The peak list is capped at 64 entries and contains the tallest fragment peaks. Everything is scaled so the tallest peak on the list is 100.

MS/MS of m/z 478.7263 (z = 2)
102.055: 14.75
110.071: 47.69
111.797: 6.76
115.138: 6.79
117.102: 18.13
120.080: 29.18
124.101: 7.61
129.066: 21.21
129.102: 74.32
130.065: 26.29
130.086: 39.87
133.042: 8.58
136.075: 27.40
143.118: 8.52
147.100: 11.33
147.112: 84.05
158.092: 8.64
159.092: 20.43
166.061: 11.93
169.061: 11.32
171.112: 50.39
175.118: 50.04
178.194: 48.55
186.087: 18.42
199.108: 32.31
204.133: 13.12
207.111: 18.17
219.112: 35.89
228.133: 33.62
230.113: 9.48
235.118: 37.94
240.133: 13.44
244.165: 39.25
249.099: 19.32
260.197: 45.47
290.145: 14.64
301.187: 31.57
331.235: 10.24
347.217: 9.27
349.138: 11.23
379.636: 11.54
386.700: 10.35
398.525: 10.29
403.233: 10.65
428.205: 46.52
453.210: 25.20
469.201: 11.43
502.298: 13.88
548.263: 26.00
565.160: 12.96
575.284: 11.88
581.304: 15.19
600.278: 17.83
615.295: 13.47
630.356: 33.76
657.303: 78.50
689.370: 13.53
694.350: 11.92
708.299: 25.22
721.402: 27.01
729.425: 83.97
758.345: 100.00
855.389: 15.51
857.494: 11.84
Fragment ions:
175.118	y1
290.145	y2
453.210	y3
600.278	y4
657.303	y5
758.345	y6
855.389	y7
428.205	y7 2+
199.108	b2
158.092	y1-NH3
171.112	a2
120.080	F immonium
136.075	Y immonium
Leading candidate: TPTGFYDR
Confidence: 0.99
Calculated mass: 955.4399 Da
Error: -2.0 ppm
Explained intensity: 30%
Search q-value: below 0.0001
Species: Homo sapiens
Measured neutral mass: 955.438 Da
Order not shown by the fragments: none
Probably mixed in: VQVQVVER [z=2] - b2 228.133, y3 403.233, y4 502.298, y5 630.356, y6 729.425

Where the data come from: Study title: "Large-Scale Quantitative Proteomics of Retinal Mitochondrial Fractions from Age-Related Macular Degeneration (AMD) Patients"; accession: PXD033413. Source organism: Homo sapiens. Conditions of this sample: material: retinal pigment epithelium, organelle-enriched fraction; clinical group: early AMD (Minnesota Grading System stage 2). Proteins were proteolysed with trypsin. Run on Orbitrap Fusion Lumos.